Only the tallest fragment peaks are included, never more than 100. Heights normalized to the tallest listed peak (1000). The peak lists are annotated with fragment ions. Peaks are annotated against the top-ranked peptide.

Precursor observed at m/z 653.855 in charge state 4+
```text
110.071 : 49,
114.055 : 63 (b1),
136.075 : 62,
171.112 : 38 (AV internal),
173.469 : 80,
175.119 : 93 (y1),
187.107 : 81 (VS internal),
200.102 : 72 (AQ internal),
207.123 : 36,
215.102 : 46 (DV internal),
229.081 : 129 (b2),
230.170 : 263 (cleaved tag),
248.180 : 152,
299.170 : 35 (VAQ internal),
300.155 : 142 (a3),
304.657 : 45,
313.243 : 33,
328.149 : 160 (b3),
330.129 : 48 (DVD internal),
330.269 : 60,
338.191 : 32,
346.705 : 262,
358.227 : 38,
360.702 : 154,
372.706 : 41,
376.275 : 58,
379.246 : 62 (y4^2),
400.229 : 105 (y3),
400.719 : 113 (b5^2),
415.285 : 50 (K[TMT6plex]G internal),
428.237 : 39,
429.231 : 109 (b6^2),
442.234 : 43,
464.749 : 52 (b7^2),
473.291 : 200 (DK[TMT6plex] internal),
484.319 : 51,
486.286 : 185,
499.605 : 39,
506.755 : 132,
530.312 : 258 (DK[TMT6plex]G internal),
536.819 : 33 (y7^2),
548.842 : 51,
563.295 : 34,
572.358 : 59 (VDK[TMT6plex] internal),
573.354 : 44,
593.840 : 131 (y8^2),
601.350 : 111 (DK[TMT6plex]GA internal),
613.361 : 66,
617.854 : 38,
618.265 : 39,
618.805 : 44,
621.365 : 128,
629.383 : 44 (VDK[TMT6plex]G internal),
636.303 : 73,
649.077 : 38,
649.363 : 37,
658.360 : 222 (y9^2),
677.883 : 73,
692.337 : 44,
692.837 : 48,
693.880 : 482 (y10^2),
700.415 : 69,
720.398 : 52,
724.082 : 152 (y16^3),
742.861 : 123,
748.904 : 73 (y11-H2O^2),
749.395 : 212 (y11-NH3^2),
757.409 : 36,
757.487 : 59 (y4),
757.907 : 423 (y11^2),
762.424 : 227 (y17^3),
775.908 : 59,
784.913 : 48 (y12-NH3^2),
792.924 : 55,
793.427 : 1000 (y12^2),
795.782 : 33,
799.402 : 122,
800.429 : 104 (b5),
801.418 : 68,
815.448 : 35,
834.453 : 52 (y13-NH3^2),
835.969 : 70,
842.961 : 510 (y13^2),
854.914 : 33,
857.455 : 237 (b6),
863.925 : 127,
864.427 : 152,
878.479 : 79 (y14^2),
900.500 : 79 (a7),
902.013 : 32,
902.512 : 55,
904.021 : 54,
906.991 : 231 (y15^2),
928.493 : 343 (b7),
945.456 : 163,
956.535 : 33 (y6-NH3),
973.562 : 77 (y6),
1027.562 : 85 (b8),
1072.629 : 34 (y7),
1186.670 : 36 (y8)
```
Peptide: [Acetyl]-ADVDK[TMT6plex]GAVAQAENVSEK[TMT6plex]PQR
Conf.: 99%
Modified residues: acetylation on the N-terminus, a TMT 6/10/11-plex tag on K5 and a TMT 6/10/11-plex tag on K17; Chemical formula: C105[13C]8H188N30[15N]2O38; Calculated monoisotopic mass: 2611.3971 Da; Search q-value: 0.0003; Taxon: Chaetomium thermophilum; Order not fixed by the main ion series: S15-E16, P18-Q19

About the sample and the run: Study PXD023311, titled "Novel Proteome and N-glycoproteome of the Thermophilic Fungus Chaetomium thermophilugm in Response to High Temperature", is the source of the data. This sample is of Thermochaetoides thermophila origin. Conditions of this sample: strain: CGMCC 3.17990; material: mycelium; medium: CCM medium; time: 3 days growth; temperature: 30, 50 and 55 °C mixed in one TMT set; fraction: 8. Proteins were digested with trypsin. Fragmentation was carried out by HCD, with Q Exactive Plus as the instrument.